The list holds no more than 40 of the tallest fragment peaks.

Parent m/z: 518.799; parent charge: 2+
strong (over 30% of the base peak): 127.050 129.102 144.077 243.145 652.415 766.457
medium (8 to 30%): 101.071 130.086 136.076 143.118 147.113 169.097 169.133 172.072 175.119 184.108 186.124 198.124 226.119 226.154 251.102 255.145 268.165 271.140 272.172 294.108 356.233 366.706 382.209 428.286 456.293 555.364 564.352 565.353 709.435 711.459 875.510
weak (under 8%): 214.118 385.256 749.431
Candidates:
1. [Carbamidomethyl]-NVNPVALPR | probable, 90%
Calculated monoisotopic mass: 1035.5825 Da | Backbone bonds with an ion: 8 of 8 | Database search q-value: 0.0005 | Protein match: Cathepsin G (CTSG, P08311) | Location: 123-131 | Taxon: Homo sapiens | Order not shown by the fragments: none
Annotated peaks: a1 (144.077), b1 (172.072), y1 (175.119), int(VN-CO) (186.124), int(VN) (214.118), a2 (243.145), y2-NH3 (255.145), int(PVA) (268.165), b2 (271.140), y2 (272.172), int(NPVA) (382.209), y3 (385.256), y4 (456.293), y5 (555.364), y6 (652.415), y7-NH3 (749.431), y7 (766.457)

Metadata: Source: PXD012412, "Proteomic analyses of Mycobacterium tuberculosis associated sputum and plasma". Species in the dataset: Mycobacterium tuberculosis and Homo sapiens. Sample details: extract: FASP tryptic digest. Proteolytic enzyme: trypsin. For these measurements the instrument was Q Exactive and fragmentation was done by HCD.